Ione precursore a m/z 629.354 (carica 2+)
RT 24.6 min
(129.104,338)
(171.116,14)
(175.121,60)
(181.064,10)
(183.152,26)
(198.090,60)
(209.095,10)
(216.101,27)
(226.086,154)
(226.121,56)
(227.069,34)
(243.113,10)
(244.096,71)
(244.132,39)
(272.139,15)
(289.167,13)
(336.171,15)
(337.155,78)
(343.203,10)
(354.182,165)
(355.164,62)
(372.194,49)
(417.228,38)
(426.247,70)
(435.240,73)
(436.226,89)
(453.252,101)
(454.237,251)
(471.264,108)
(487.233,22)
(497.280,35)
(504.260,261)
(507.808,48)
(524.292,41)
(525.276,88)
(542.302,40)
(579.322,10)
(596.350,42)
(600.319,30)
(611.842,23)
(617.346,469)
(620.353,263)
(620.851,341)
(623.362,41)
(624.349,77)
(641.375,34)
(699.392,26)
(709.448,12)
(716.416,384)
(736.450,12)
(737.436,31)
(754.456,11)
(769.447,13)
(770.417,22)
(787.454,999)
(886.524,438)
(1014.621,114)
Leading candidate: QDKVAVLSQNR [firm, 99%]
Formula: C52H92N18O18
Calculated mass: 1256.6837 Da
Explained intensity: 83%
Bonds covered: 9 of 10
Residues whose order the peaks leave open: Q1-D2
Annotation: 171.116 internal-VA | 175.121 y(1) | 216.101 a(2) | 226.086 b(2)-H2O | 227.069 b(2)-NH3 | 243.113 internal-QN | 244.096 b(2) | 244.132 internal-DK | 272.139 y(2)-NH3 | 289.167 y(2) | 343.203 internal-DKV | 354.182 b(3)-H2O | 355.164 b(3)-NH3 | 372.194 b(3) | 417.228 y(3) | 453.252 b(4)-H2O | 454.237 b(4)-NH3 | 471.264 b(4) | 487.233 y(4)-NH3 | 504.260 y(4) | 524.292 b(5)-H2O | 525.276 b(5)-NH3 | 542.302 b(5) | 600.319 y(5)-NH3 | 617.346 y(5) | 620.353 precursor-H2O(2+) | 620.851 precursor-NH3(2+) | 623.362 b(6)-H2O | 624.349 b(6)-NH3 | 641.375 b(6) | 699.392 y(6)-NH3 | 716.416 y(6) | 736.450 b(7)-H2O | 737.436 b(7)-NH3 | 754.456 b(7) | 769.447 y(7)-H2O | 787.454 y(7) | 886.524 y(8) | 1014.621 y(9)

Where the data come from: organism=Homo sapiens. Spectra were acquired by HCD fragmentation.